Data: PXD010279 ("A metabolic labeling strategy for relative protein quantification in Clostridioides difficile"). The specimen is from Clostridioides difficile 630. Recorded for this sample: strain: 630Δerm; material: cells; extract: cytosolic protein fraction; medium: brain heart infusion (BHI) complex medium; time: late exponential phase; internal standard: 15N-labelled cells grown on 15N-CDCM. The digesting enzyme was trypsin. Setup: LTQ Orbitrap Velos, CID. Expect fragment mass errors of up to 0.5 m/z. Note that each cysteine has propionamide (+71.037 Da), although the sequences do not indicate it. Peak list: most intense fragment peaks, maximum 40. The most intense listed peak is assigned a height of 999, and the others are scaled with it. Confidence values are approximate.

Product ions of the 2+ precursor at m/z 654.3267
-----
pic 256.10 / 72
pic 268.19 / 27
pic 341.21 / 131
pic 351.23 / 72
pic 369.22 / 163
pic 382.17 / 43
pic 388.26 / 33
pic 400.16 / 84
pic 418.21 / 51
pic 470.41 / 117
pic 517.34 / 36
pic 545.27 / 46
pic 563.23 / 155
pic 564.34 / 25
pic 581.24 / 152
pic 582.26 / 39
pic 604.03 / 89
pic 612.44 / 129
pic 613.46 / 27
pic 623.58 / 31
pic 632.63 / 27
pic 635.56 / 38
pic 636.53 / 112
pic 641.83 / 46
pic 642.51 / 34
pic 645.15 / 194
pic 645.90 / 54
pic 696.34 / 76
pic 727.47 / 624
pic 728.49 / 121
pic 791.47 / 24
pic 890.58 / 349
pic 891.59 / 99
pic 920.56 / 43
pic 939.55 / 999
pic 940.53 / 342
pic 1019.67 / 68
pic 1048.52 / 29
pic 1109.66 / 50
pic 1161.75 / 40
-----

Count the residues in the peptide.
12 residues.

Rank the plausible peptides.
SGGSEYPLEQLK
Confidence: 99%

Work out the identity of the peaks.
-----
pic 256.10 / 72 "none"
pic 268.19 / 27 "none"
pic 341.21 / 131 "none"
pic 351.23 / 72 "none"
pic 369.22 / 163 "none"
pic 382.17 / 43 "none"
pic 388.26 / 33 "y3"
pic 400.16 / 84 "b5-H2O"
pic 418.21 / 51 "b5"
pic 470.41 / 117 "none"
pic 517.34 / 36 "y4"
pic 545.27 / 46 "none"
pic 563.23 / 155 "b6-H2O"
pic 564.34 / 25 "b6-H2O+i"
pic 581.24 / 152 "b6"
pic 582.26 / 39 "b6+i"
pic 604.03 / 89 "none"
pic 612.44 / 129 "y5-H2O"
pic 613.46 / 27 "none"
pic 623.58 / 31 "none"
pic 632.63 / 27 "none"
pic 635.56 / 38 "none"
pic 636.53 / 112 "none"
pic 641.83 / 46 "none"
pic 642.51 / 34 "none"
pic 645.15 / 194 "parent-H2O²⁺"
pic 645.90 / 54 "none"
pic 696.34 / 76 "none"
pic 727.47 / 624 "y6"
pic 728.49 / 121 "y6+i"
pic 791.47 / 24 "b8"
pic 890.58 / 349 "y7"
pic 891.59 / 99 "y7+i"
pic 920.56 / 43 "b9"
pic 939.55 / 999 "none"
pic 940.53 / 342 "none"
pic 1019.67 / 68 "y8"
pic 1048.52 / 29 "b10"
pic 1109.66 / 50 "none"
pic 1161.75 / 40 "b11"
-----

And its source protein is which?
Oligopeptidase F (CD630_32690, Q180B4), residues 553 to 564.